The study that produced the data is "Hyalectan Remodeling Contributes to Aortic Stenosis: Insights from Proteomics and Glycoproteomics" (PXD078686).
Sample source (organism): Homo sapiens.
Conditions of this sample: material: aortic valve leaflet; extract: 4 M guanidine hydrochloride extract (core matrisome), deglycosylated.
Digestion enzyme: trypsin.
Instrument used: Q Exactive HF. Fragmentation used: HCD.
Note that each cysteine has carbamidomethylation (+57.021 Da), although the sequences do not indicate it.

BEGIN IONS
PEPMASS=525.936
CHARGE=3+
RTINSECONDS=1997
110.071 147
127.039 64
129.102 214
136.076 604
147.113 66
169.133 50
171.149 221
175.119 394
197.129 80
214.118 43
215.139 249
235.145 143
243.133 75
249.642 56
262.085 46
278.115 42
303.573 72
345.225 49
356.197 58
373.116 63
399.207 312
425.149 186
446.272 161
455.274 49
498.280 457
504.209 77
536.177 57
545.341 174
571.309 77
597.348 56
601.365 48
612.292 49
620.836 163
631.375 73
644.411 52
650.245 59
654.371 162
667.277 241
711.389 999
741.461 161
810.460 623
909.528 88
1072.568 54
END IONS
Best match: LEM(+15.99)NYVVGGVVSHR
Conf.: 0.99
PTMs: oxidation on M3
Molecular formula: C68H110N20O21S
Bond coverage: 10 of 13
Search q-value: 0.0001
Taxon: Homo sapiens
Observed mass: 1574.786 Da
Order taken from the database: L1-E2, M3-N4, S12-H13
Peaks accounted for: 110.071 [immonium H], 136.076 [immonium Y], 175.119 [y1], 214.118 [internal VGG], 215.139 [a2], 243.133 [b2], 249.642 [y4²⁺], 262.085 [internal M(+15.99)N], 278.115 [internal NY], 356.197 [y7²⁺], 399.207 [y3], 425.149 [internal M(+15.99)NY], 455.274 [y9²⁺], 498.280 [y4], 504.209 [b4], 597.348 [y5], 650.245 [b5-NH3], 654.371 [y6], 667.277 [b5], 711.389 [y7], 810.460 [y8], 909.528 [y9]